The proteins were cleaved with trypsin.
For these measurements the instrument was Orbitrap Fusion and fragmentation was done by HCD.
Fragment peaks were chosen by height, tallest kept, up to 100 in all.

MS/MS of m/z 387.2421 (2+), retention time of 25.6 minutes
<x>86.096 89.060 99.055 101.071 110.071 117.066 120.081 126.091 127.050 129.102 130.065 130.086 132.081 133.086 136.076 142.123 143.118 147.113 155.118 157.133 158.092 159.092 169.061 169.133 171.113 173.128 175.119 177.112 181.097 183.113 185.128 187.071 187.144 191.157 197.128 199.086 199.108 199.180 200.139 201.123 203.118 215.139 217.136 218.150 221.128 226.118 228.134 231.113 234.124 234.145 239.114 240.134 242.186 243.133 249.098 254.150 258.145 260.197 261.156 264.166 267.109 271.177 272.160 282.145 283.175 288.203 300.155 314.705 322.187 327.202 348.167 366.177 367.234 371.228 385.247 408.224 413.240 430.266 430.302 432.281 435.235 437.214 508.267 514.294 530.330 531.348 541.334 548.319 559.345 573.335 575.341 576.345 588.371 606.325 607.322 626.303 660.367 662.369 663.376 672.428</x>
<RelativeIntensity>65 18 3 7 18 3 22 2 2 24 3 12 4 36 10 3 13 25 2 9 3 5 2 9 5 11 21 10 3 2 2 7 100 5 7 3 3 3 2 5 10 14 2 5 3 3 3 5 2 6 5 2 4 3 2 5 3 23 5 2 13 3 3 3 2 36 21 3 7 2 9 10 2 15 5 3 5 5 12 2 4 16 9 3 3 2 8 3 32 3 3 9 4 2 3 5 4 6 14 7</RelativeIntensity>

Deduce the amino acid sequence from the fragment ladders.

A neutral mass of 772.470 Da follows from the precursor at m/z 387.2421 with charge 2+.

The y ladder begins at 19.018 (water plus a proton) and is read from the C-terminus:
y1 147.113: +128.095 = K
y2 260.197: +113.084 = L/I
y4 430.302: +170.105 = tentatively A + V, or G + L/I, order unknown
y5 559.345: +129.043 = E
y6 672.428: +113.083 = L/I
Final y -> MH+: 101.05 = T

Putting the steps together: TLE<gap 170.105>LK. This is not a full sequence. L is written for L/I.

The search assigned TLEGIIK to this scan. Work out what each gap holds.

- GI: calculated 170.106, observed 170.105
Whole peptide: calculated 772.469 Da, measured 772.470.

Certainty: 85%
Competing matches: TIGIELK (confidence 10%)
Peak identities for the first candidate: 147.113 y1 | 260.197 y2 | 430.302 y4 | 559.345 y5 | 672.428 y6 | 215.139 b2 | 129.102 y1-H2O | 130.086 y1-NH3 | 242.186 y2-H2O | 541.334 y5-H2O | 197.128 b2-H2O | 187.144 a2 | 282.145 internal-LEG-H2O | 300.155 internal-LEG | 413.240 internal-LEGI | 86.096 immonium L/I